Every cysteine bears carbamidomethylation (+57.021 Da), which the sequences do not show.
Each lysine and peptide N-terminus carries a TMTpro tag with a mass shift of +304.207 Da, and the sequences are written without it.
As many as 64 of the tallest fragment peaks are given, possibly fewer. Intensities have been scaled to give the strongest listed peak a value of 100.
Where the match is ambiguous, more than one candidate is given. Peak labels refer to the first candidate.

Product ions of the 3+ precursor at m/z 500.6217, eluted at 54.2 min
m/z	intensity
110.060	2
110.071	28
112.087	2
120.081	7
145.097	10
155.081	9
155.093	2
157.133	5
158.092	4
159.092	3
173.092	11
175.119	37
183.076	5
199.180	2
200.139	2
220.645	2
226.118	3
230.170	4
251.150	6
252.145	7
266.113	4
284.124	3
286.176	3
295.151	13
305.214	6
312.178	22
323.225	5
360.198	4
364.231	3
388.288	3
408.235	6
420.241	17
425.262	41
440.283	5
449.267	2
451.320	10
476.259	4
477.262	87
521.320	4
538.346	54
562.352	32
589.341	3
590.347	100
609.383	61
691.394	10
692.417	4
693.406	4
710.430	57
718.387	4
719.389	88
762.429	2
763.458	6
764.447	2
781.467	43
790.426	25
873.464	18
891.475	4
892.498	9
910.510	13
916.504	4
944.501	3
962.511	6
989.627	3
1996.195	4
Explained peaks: 175.119 y1 +R | 312.178 y2 +H | 425.262 y3 +L | 538.346 y4 +L | 609.383 y5 +A | 710.430 y6 +T | 781.467 y7 +A | 910.510 y8 +E | 420.241 b1 +D | 477.262 b2 +G | 590.347 b3 +L | 719.389 b4 +E | 790.426 b5 +A | 891.475 b6 +T | 962.511 b7 +A | 158.092 y1-NH3 | 295.151 y2-NH3 | 408.235 y3-NH3 | 521.320 y4-NH3 | 692.417 y6-H2O | 693.406 y6-NH3 | 763.458 y7-H2O | 764.447 y7-NH3 | 892.498 y8-H2O | 873.464 b6-H2O | 944.501 b7-H2O | 449.267 a2 | 562.352 a3 | 691.394 a4 | 762.429 a5 | 145.097 AT-CO internal | 155.081 AT-H2O internal | 173.092 AT internal | 251.150 LH internal | 286.176 TAL internal | 364.231 LLH internal | 110.071 imm(H) | 112.087 imm(R-NH3) | 305.214 whole tag
Candidate: DGLEATALLHR (almost certain, 99%)
Mods: only the fixed ones | Elemental formula: C59[13C]7H111N17[15N]2O20 | Monoisotopic mass: 1498.8428 Da | Error: +0.3 ppm | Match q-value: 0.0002 | Source protein: Plexin-B2 (Plxnb2, A6K7K6) | Location: 379-389

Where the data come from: Organism(s): Rattus norvegicus. Experimental condition: material: hippocampus; time: aged (70 weeks old at start); tmt mix: ethanol gavage and water gavage rats; fraction: 21. Digestion of the proteins employed trypsin. Run on Q Exactive HF.